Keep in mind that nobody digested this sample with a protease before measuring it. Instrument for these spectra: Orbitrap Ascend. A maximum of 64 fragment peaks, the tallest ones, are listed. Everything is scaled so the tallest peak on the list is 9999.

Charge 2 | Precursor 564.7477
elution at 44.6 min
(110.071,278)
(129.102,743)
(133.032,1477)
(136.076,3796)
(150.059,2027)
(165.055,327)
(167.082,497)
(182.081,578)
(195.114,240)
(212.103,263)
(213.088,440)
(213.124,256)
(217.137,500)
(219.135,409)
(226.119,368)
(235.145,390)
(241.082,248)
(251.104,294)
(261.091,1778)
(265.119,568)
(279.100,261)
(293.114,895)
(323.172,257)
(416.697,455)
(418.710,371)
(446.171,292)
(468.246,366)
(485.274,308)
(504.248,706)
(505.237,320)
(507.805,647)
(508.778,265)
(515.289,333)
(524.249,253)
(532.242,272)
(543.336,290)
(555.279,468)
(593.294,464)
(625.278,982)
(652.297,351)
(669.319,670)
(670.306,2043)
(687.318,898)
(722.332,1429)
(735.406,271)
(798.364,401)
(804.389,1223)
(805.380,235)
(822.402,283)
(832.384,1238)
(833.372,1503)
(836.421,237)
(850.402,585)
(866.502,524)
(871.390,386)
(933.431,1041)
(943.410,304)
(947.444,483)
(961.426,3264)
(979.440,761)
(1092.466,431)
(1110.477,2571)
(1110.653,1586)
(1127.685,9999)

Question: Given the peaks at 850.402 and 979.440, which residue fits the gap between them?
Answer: The distance between the peaks is 129.038, which fits the residue mass of glutamate (E), 129.043.

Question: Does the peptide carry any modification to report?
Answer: No, there is none to report.

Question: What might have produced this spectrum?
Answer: {"QEKVSDYEM": 0.99}

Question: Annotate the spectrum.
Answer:
* 136.076 = Imm-Y
* 150.059 = y1
* 241.082 = b2-NH3
* 261.091 = y2-H2O
* 279.100 = y2
* 416.697 = b7-H2O++
* 468.246 = b4-NH3
* 485.274 = b4
* 555.279 = b5-NH3
* 669.319 = b6-H2O
* 670.306 = b6-NH3
* 822.402 = a7
* 832.384 = b7-H2O
* 833.372 = b7-NH3
* 850.402 = b7
* 871.390 = y7
* 961.426 = b8-H2O
* 979.440 = b8

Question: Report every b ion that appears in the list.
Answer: b4, b7 and b8.

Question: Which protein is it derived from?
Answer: Proliferating cell nuclear antigen (PCNA, P12004), residues 108 to 116.